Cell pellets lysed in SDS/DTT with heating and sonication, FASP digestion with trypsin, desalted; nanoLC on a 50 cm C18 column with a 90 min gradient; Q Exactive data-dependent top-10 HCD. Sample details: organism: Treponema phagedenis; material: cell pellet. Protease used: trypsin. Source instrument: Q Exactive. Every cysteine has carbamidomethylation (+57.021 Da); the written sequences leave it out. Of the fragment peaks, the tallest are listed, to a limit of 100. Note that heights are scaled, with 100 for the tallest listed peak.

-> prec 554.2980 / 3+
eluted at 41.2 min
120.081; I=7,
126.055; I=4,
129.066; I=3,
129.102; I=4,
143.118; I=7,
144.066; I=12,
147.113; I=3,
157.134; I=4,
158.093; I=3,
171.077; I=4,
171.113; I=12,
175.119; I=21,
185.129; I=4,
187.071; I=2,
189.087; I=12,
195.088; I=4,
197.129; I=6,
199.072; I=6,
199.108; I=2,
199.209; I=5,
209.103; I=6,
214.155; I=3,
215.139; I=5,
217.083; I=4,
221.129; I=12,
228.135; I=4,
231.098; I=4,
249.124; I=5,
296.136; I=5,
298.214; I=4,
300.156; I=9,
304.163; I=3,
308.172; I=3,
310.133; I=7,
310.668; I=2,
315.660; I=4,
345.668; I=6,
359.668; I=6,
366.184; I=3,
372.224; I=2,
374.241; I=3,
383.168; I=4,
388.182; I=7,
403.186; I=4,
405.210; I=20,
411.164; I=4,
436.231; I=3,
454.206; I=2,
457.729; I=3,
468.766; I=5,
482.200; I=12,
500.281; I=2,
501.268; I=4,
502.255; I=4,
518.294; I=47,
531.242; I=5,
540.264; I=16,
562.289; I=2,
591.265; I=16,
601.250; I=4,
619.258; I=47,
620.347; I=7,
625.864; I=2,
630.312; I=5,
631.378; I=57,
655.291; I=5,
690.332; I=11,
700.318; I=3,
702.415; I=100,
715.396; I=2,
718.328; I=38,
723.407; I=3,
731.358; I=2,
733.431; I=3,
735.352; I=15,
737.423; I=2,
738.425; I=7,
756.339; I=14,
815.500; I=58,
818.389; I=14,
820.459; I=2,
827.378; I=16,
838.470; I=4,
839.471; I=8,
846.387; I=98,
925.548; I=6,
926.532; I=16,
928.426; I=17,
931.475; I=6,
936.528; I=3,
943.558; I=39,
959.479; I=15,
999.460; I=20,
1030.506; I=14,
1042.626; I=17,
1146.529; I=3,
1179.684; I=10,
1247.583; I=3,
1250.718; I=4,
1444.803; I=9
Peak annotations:
| m/z | ion |
|---|---|
| 175.119 | y1 |
| 304.163 | y2 |
| 405.210 | y3 |
| 518.294 | y4 |
| 631.378 | y5 |
| 702.415 | y6 |
| 815.500 | y7 |
| 943.558 | y8 |
| 1042.626 | y9 |
| 1179.684 | y10 |
| 1250.718 | y11 |
| 625.864 | y11(2+) |
| 1444.803 | y13 |
| 217.083 | b2 |
| 411.164 | b4 |
| 482.200 | b5 |
| 619.258 | b6 |
| 310.133 | b6(2+) |
| 718.328 | b7 |
| 359.668 | b7(2+) |
| 846.387 | b8 |
| 959.479 | b9 |
| 1030.506 | b10 |
| 158.093 | y1-NH3 |
| 388.182 | y3-NH3 |
| 500.281 | y4-H2O |
| 501.268 | y4-NH3 |
| 925.548 | y8-H2O |
| 926.532 | y8-NH3 |
| 199.072 | b2-H2O |
| 601.250 | b6-H2O |
| 700.318 | b7-H2O |
| 189.087 | a2 |
| 383.168 | a4 |
| 454.206 | a5 |
| 591.265 | a6 |
| 690.332 | a7 |
| 818.389 | a8 |
| 931.475 | a9 |
| 157.134 | int. IA-CO |
| 185.129 | int. IA |
| 195.088 | int. GH |
| 197.129 | int. LT-H2O |
| 209.103 | int. HA |
| 215.139 | int. LT |
| 228.135 | int. VQ |
| 231.098 | int. TE |
| 296.136 | int. TGH |
| 298.214 | int. IAL |
| 308.172 | int. AHV |
| 403.186 | int. GHAH |
| 436.231 | int. AHVQ |
Putative IDs:
#1 DTGHAHVQIALLTER | secure
PTMs: none | Elemental formula: C71H117N23O23 | Precursor error: +1.7 ppm | Matched intensity: 73% | Bonds covered: 12 of 14 | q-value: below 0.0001 | Protein: Small ribosomal subunit protein uS15 (rpsO, A0A0B7GVZ7) | Residues the ladder does not order: D1-T2, G3-H4
Apparently also in the isolation window: LGEITFATATDGNHGR (3+, m/z 553.94): b2 171.113, b3 300.156, y5 540.264, y6 655.291, y7 756.339, y8 827.378, y9 928.426, y10 999.460, y11 1146.529, y12 1247.583